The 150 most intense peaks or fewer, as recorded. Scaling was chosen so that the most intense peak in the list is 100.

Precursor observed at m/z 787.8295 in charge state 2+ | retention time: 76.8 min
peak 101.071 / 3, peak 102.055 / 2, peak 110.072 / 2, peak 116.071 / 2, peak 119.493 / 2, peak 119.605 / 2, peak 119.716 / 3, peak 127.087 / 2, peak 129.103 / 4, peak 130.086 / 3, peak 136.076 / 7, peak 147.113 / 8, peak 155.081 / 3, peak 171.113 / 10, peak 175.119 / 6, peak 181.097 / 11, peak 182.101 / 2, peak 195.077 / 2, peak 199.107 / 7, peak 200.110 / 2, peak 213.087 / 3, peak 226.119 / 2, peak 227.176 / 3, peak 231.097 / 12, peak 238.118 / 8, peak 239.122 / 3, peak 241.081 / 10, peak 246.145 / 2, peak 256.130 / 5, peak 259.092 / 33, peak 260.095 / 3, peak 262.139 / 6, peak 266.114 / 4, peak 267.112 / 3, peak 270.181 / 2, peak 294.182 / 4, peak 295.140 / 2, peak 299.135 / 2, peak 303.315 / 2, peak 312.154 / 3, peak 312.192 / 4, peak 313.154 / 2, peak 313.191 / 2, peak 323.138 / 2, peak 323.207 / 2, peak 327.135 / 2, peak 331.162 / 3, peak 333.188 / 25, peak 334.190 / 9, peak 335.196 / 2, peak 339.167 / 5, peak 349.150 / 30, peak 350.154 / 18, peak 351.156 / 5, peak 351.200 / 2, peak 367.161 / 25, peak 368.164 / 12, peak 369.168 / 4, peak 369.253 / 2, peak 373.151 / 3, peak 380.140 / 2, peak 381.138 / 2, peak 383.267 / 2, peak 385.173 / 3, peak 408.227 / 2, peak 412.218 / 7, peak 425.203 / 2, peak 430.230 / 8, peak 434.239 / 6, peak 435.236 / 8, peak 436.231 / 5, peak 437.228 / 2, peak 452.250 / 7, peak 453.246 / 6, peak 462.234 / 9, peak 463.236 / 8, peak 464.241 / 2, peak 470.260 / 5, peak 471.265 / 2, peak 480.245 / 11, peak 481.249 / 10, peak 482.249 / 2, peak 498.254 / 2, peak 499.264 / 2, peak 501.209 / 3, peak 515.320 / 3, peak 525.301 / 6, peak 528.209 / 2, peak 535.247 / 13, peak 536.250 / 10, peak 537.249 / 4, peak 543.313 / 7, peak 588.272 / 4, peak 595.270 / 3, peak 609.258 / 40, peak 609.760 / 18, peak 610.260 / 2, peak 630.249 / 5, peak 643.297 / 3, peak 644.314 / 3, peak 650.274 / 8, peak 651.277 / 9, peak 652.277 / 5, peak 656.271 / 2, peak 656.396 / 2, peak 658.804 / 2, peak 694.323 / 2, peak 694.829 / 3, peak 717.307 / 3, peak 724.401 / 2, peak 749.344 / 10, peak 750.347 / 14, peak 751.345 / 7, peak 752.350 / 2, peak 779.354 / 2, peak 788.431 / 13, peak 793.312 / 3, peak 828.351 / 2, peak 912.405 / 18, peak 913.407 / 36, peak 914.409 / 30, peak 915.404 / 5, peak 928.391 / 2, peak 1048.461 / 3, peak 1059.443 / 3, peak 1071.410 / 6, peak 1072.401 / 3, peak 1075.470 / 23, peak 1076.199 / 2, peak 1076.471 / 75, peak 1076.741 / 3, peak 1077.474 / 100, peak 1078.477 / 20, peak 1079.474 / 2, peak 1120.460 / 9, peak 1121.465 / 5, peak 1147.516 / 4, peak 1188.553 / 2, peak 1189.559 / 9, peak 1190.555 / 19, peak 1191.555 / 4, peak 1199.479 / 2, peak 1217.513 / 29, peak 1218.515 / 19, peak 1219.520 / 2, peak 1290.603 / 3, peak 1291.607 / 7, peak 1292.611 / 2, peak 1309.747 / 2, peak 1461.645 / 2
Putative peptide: EEVPGW[+31.9898]QEYYDK, 85%; alternatively other, 15%
Formula: C71H95N15O26; Monoisotopic mass: 1573.6573 Da; Precursor mass error: -8.1 ppm; Bond coverage: 8 of 11
Peak identities: 609.26 -> y9++; 259.09 -> b2; 1217.51 -> y9; 1218.52 -> y9 13C; 609.76 -> y9++ 13C; 231.10 -> a2; 241.08 -> b2-H2O; 1120.46 -> y8; 147.11 -> y1; 650.27 -> y10-NH3++; 136.08 -> imm(Y); 262.14 -> y2; 1121.47 -> y8 13C; 630.25 -> internal PGW[+31.9898]QE; 588.27 -> y4; 129.10 -> y1-H2O; 130.09 -> y1-NH3; 793.31 -> internal PGW[+31.9898]QEY; 373.15 -> internal PGW[+31.9898]; 101.07 -> imm(Q); 260.10 -> b2 13C; 501.21 -> internal PGW[+31.9898]Q; 717.31 -> y5; 610.26 -> y9++ 13C2; 1219.52 -> y9 13C2; 102.06 -> a1; 425.20 -> y3; 828.35 -> y6-NH3

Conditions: The protease used was trypsin. Ion dissociation was performed by HCD.